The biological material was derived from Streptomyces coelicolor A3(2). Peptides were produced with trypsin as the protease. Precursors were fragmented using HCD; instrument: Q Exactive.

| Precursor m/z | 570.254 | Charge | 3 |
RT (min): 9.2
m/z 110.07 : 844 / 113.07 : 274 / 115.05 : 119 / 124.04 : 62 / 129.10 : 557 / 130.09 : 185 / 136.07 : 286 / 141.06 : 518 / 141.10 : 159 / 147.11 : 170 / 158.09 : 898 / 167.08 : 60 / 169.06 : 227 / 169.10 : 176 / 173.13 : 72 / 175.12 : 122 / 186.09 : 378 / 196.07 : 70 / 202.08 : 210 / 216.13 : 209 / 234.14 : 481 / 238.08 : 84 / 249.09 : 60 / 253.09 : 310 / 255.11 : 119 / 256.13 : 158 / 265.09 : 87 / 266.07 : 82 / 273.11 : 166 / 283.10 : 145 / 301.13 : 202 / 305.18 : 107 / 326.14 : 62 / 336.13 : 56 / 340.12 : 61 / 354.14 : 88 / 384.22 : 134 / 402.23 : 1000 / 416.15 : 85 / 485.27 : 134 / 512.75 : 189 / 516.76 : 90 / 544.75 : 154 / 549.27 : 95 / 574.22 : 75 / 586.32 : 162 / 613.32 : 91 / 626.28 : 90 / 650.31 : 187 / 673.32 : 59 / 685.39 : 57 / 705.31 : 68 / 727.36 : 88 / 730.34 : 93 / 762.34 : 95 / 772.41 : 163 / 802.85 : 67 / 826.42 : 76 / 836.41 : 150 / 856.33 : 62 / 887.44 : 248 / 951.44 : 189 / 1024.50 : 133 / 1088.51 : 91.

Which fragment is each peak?
H immonium (110.07), y1-H2O+ (129.10), y1-NH3+ (130.09), Y immonium (136.07), internal PA-CO (141.10), y1+ (147.11), a2+ (158.09), b2-NH3+ (169.06), internal PA (169.10), b2+ (186.09), internal NS (202.08), y2-H2O+ (216.13), y2+ (234.14), internal TM[Oxidation] (249.09), internal HD (253.09), internal PAS (256.13), b3-NH3+ (283.10), internal YH (301.13), y3+ (305.18), internal HDS (340.12), y4-H2O+ (384.22), y4+ (402.23), internal YHD (416.15), y5-CH4SO+ (485.27), y10-CH4SO++ (512.75), y10++ (544.75), y5+ (549.27), y6-CH4SO+ (586.32), y11++ (626.28), y6+ (650.31), y7-CH4SO+ (685.39), y13++ (705.31), y14-CH4SO++ (730.34), y14++ (762.34), y8-CH4SO+ (772.41), y8+ (836.41), y9-CH4SO+ (887.44), y9+ (951.44), y10-CH4SO+ (1024.50)

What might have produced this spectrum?
- NANSAYHDSVTM[Oxidation]PASK, confident

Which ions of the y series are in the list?
y1, y2, y3, y4, y5, y6, y8, y9, y10, y11, y13 and y14.

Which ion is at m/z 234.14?
m/z: 234.14 | Ion: y2+ | Description: the last 2 residues (SK), charge 1+

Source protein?
Small ribosomal subunit protein uS8 (rpsH, P49399), residues 16 to 31.

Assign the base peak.
m/z 402.23 is y4+: the last 4 residues (PASK), charge 1+.